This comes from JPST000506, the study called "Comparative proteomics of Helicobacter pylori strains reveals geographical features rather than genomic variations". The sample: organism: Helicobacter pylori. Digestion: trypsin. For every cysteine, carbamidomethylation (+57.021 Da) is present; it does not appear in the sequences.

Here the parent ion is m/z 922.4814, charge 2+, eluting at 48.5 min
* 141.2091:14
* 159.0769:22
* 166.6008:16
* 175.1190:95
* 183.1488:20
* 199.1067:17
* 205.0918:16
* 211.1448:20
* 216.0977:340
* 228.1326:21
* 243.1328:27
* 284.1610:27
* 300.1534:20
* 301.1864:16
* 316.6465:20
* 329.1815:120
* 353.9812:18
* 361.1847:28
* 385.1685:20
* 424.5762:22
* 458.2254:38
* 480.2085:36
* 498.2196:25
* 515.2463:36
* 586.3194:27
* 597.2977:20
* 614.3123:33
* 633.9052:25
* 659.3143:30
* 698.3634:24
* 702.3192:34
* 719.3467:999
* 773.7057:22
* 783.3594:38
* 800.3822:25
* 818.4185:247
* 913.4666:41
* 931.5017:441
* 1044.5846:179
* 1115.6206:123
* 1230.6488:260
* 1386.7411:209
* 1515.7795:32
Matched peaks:
175.1190 y1 +R
361.1847 y3 +GE
719.3467 y7
818.4185 y8 +V
931.5017 y9 +L
1044.5846 y10 +I
1115.6206 y11 +A
1230.6488 y12 +D
1386.7411 y14 +GV
1515.7795 y15 +E
216.0977 b2 +TN
329.1815 b3 +L
458.2254 b4 +E
515.2463 b5 +G
614.3123 b6 +V
800.3822 b8 +DA
913.4666 b9 +I
702.3192 y7-NH3
498.2196 b5-NH3
783.3594 b8-NH3
301.1864 a3
586.3194 a6
228.1326 NL internal
243.1328 LE internal
300.1534 LEG internal
Call: TNLEGVDAILVPGGFGER
Confidence in the match: 0.99
Other possibilities: nothing close
Elemental formula: C81H130N22O27
Explained intensity: 90%
Cleavages seen: 12 of 17
Residues whose order the peaks leave open: T1-N2, P12-F15, G16-E17